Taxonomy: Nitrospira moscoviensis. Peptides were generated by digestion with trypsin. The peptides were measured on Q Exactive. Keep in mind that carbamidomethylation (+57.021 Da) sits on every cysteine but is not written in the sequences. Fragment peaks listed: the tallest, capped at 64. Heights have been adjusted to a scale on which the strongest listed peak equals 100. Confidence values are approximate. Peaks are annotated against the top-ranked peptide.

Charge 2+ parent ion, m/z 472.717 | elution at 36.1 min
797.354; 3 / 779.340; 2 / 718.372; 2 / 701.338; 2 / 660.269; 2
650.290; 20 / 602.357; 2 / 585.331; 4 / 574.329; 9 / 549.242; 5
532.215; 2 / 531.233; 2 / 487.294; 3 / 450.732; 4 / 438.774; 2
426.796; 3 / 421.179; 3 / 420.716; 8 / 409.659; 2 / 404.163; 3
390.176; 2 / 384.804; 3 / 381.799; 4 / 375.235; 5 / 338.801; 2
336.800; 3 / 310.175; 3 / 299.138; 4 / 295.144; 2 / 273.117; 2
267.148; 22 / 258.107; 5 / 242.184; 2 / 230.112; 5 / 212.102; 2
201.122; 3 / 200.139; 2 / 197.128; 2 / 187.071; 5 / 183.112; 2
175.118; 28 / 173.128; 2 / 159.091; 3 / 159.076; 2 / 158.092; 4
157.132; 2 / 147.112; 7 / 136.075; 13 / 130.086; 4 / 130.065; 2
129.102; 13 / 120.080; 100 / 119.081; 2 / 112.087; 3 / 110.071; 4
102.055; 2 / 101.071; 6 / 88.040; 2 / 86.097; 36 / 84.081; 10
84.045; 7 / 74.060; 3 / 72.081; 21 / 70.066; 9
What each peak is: 175.118 [y1 +R], 421.179 [y3 +MD], 549.242 [y4 +Q], 650.290 [y5 +T], 797.354 [y6 +F], 295.144 [b2 +FF], 158.092 [y1-NH3], 273.117 [y2-NH3], 404.163 [y3-NH3], 531.233 [y4-H2O], 532.215 [y4-NH3], 779.340 [y6-H2O], 390.176 [y6-H2O(2+)], 267.148 [a2], 212.102 [internal TQ-H2O], 230.112 [internal TQ], 74.060 [imm. T], 84.045 [imm. Q-NH3], 88.040 [imm. D], 101.071 [imm. Q], 112.087 [imm. R-NH3], 120.080 [imm. F]
Leading candidate: FFTQMDR
Probability: 0.99
Also possible: nothing close
Matched intensity: 52%; Bonds covered: 5 of 6; Order not fixed by the main ion series: M5-D6